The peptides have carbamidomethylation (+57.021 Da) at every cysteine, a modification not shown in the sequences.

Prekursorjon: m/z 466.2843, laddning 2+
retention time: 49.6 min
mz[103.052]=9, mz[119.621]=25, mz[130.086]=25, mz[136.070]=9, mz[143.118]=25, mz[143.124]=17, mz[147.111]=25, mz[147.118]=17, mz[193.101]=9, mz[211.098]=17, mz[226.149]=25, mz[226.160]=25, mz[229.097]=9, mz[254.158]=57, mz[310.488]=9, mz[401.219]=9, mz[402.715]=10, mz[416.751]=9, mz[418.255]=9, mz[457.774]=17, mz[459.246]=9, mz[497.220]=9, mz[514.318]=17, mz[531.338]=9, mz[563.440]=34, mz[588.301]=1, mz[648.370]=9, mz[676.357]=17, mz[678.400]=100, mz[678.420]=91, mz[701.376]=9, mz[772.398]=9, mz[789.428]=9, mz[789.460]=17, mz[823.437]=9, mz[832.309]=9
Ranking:
#1 (+26.02)-VQFLSAIK | 85%
Modifications: an acetaldehyde adduct on the N-terminus
Monoisotopic mass: 930.5539 Da
Precursor error: +0.2 ppm
Explained intensity: 42%
Cleavages seen: 4 of 7
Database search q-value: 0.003
Neutral mass: 930.554 Da
Fragment assignments:
147.111,y1
418.255,y4
531.338,y5
678.420,y6
254.158,b2
401.219,b3
514.318,b4
130.086,y1-NH3
789.460,y7-NH3
226.160,a2
457.774,prec-NH3++

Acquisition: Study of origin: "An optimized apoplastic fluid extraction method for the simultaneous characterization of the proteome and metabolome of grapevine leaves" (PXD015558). The biological source of the sample is Vitis vinifera. Recorded for this sample: material: leaf apoplastic fluid; extract: apoplastic proteins, methanol/ammonium acetate precipitated, in-gel trypsin digest. Digestion: trypsin. Instrument | TripleTOF 6600.